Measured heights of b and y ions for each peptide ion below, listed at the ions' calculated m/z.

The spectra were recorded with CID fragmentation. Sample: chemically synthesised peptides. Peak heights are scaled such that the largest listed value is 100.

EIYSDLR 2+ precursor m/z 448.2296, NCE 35
175.119 16 y1
243.134 9 b2
288.203 29 y2
327.166 100 y5^2
403.230 37 y3
406.197 1 b3
490.262 78 y4
493.229 1 b4
608.256 6 b5
653.325 45 y5
721.340 1 b6
766.409 5 y6

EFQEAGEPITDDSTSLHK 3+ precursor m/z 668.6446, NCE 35
199.132 1 y3^2
277.118 1 b2
284.172 1 y2
336.687 1 y6^2
394.201 1 y7^2
397.256 1 y3
405.177 1 b3
451.714 1 y8^2
484.288 1 y4
502.238 1 y9^2
534.219 1 b4
558.780 1 y10^2
585.336 1 y5
605.257 3 b5
607.307 23 y11^2
662.278 2 b6
672.367 1 y6
700.339 100 y13^2
735.857 51 y14^2
787.394 1 y7
791.321 3 b7
800.378 39 y15^2
864.408 12 y16^2
902.421 1 y8
929.411 1 b17^2
937.942 1 y17^2
1001.457 1 b9
1003.469 1 y9
1102.505 1 b10
1116.553 1 y10
1213.606 1 y11
1217.532 1 b11
1399.670 1 y13

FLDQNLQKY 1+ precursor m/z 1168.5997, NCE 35
376.187 8 b3
438.235 6 y3
504.245 19 b4
551.319 18 y4
618.288 30 b5
665.362 23 y5
731.372 100 b6
793.420 64 y6
859.431 67 b7
908.447 50 y7
987.526 52 b8
1021.531 5 y8

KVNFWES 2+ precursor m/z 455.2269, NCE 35
228.171 5 b2
235.092 12 y2
245.145 2 b4^2
338.184 11 b5^2
342.214 23 b3
402.706 44 b6^2
421.172 23 y3
489.282 29 b4
568.240 19 y4
675.361 40 b5
682.283 8 y5
781.352 1 y6
804.404 100 b6

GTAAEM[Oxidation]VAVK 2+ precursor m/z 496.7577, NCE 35
147.113 11 y1
159.076 5 b2
230.114 5 b3
246.181 26 y2
282.165 1 y5^2
301.151 18 b4
317.218 20 y3
346.686 2 y6^2
382.205 4 y7^2
416.287 11 y4
417.723 100 y8^2
430.193 9 b5
468.247 4 y9^2
563.322 24 y5
577.229 4 b6
676.297 12 b7
692.365 64 y6
747.334 28 b8
763.402 50 y7
834.439 39 y8
846.403 63 b9

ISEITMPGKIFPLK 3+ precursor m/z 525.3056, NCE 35
179.128 1 y3^2
201.123 8 b2
252.663 1 y4^2
260.197 1 y2
309.205 1 y5^2
330.166 3 b3
357.250 1 y3
373.252 1 y6^2
401.763 1 y7^2
443.250 3 b4
450.289 8 y8^2
479.257 1 b9^2
504.318 5 y4
515.810 11 y9^2
544.298 2 b5
566.333 19 y10^2
609.334 1 b11^2
617.402 1 y5
622.875 24 y11^2
675.338 1 b6
687.397 100 y12^2
714.402 1 b13^2
730.913 76 y13^2
745.497 1 y6
772.391 1 b7
802.519 1 y7
829.412 1 b8
899.571 2 y8
957.507 1 b9
1030.612 1 y9
1131.659 1 y10
1217.660 1 b11
1314.713 1 b12

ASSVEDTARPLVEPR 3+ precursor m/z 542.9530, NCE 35
159.076 3 b2
175.119 1 y1
201.111 4 y3^2
246.108 1 b3
250.645 1 y4^2
272.172 8 y2
345.177 3 b4
355.713 22 y6^2
401.214 2 y3
433.764 10 y7^2
459.220 46 b9^2
469.283 10 y8^2
474.219 4 b5
500.283 4 y4
507.746 3 b10^2
519.806 12 y9^2
564.288 1 b11^2
577.320 26 y10^2
589.246 1 b6
613.367 2 y5
613.822 2 b12^2
641.841 77 y11^2
678.344 2 b13^2
690.294 2 b7
691.375 28 y12^2
710.420 37 y6
726.870 1 b14^2
734.891 100 y13^2
761.331 3 b8
778.407 7 y14^2
866.521 1 y7
917.432 5 b9
937.558 1 y8
1038.605 1 y9
1127.569 1 b11
1153.632 1 y10

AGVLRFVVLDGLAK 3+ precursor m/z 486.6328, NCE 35
147.113 1 y1
218.150 1 y2
228.134 3 b3
249.163 1 b5^2
252.145 1 y5^2
308.687 9 y6^2
322.698 3 b6^2
331.234 1 y3
341.218 1 b4
358.221 92 y7^2
372.232 47 b7^2
388.255 7 y4
407.755 15 y8^2
421.766 26 b8^2
478.308 3 b9^2
497.319 6 b5
503.282 26 y5
535.821 4 b10^2
559.340 7 y10^2
564.332 1 b11^2
616.366 100 y6
620.874 2 b12^2
644.388 7 b6
656.393 3 b13^2
665.416 17 y12^2
693.927 9 y13^2
715.435 49 y7
743.456 19 b7
814.503 1 y8
842.525 8 b8
955.609 1 b9
961.572 1 y9
1127.657 1 b11